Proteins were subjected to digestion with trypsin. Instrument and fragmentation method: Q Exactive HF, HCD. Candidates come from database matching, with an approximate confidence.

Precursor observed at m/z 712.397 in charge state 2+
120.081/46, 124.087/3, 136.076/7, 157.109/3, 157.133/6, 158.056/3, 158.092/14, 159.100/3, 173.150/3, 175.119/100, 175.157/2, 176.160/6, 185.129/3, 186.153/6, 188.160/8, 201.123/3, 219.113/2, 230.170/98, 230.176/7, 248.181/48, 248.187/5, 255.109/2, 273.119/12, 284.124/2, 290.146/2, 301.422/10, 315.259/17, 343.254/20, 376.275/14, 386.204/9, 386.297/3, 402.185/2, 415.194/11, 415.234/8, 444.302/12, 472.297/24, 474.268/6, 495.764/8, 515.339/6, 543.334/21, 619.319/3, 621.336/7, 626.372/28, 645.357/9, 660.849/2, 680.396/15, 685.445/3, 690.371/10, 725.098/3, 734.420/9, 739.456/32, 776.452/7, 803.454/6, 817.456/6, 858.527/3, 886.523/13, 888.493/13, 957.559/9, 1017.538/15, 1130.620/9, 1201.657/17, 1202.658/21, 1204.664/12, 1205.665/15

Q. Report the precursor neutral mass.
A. 1422.779 Da. Working: subtract the proton mass 1.00728 from the m/z, then multiply by 2.

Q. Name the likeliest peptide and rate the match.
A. [TMT6plex]-LEAM[Oxidation]LFALDR (0.99)

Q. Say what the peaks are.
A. 175.119 y1; 290.146 y2; 474.268 y4; 621.336 y5; 734.420 y6; 343.254 b1; 472.297 b2; 543.334 b3; 690.371 b4; 803.454 b5; 157.109 y1-H2O; 158.092 y1-NH3; 273.119 y2-NH3; 386.204 y3-NH3; 817.456 y7-CH4SO; 888.493 y8-CH4SO; 1017.538 y9-CH4SO; 626.372 b4-CH4SO; 739.456 b5-CH4SO; 886.523 b6-CH4SO; 957.559 b7-CH4SO; 315.259 a1; 444.302 a2; 515.339 a3; 680.396 precursor-CH4SO++; 120.081 F immonium; 230.170 tag ion